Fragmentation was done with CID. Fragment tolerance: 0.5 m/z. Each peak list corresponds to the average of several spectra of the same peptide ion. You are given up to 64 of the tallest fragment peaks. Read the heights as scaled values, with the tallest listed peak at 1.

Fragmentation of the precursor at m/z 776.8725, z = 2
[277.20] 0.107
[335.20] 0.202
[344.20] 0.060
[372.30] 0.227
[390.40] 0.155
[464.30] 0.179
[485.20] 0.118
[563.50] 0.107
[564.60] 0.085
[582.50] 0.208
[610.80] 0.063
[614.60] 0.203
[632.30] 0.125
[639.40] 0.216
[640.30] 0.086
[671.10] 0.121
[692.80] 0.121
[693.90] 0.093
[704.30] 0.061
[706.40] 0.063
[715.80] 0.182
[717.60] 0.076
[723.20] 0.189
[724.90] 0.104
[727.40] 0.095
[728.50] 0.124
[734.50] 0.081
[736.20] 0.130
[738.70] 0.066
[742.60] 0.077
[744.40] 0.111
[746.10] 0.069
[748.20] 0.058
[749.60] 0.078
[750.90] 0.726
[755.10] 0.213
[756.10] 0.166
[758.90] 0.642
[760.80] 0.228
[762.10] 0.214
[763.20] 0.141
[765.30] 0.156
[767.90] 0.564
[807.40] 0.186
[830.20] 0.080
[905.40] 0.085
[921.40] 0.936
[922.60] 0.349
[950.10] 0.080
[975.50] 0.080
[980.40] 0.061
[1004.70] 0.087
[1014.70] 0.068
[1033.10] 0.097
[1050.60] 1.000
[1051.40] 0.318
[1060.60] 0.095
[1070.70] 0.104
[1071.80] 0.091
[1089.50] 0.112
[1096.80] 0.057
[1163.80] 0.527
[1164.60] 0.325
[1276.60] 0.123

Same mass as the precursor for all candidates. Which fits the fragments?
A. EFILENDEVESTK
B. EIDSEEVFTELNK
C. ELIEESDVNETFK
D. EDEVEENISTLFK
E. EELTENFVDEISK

Option A: EFILENDEVESTK.

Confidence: high
What each peak is: 277.20 b2, 335.20 y3, 372.30 b3-H2O, 390.40 b3, 464.30 y4, 485.20 b4-H2O, 563.50 y5, 582.50 y10^2, 632.30 b5, 728.50 b6-H2O, 767.90 precursor-H2O^2, 807.40 y7, 921.40 y8, 922.60 y8+i, 1050.60 y9, 1051.40 y9+i, 1089.50 b9, 1163.80 y10, 1276.60 y11